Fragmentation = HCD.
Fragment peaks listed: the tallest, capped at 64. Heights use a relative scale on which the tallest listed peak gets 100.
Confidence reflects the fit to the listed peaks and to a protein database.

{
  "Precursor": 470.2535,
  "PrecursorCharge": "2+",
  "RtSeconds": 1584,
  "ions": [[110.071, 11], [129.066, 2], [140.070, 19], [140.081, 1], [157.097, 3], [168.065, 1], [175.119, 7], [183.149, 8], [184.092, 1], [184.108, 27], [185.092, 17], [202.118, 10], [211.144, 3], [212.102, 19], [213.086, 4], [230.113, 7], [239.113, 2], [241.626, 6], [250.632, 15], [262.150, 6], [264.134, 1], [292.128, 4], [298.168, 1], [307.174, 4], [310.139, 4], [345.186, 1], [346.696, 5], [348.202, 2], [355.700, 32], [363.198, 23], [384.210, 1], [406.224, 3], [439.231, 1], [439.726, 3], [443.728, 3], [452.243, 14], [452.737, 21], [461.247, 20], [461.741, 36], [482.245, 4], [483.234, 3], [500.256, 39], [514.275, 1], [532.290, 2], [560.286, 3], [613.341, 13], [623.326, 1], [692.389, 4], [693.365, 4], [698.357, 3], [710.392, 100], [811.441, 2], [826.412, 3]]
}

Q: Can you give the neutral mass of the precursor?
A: 938.492 Da, calculated as (m/z − 1.00728) × 2.

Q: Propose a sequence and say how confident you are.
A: QTPLHTSR
Probability correct: 99%

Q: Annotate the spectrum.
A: 175.119 [y1], 262.150 [y2], 363.198 [y3], 500.256 [y4], 250.632 [y4²⁺], 613.341 [y5], 307.174 [y5²⁺], 710.392 [y6], 355.700 [y6²⁺], 811.441 [y7], 406.224 [y7²⁺], 230.113 [b2], 345.186 [y3-H2O], 482.245 [y4-H2O], 483.234 [y4-NH3], 241.626 [y4-H2O²⁺], 298.168 [y5-H2O²⁺], 692.389 [y6-H2O], 693.365 [y6-NH3], 346.696 [y6-H2O²⁺], 212.102 [b2-H2O], 213.086 [b2-NH3], 310.139 [b3-NH3], 560.286 [b5-NH3], 202.118 [a2], 461.247 [prec-H2O²⁺], 461.741 [prec-NH3²⁺], 183.149 [int PL-CO], 211.144 [int PL], 239.113 [int HT], 348.202 [int PLH], 439.231 [int LHTS], 110.071 [immonium H]

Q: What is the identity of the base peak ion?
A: At m/z 710.392 the ion is y6, which denotes the last 6 residues (PLHTSR), charge 1+.

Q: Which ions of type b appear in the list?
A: b2.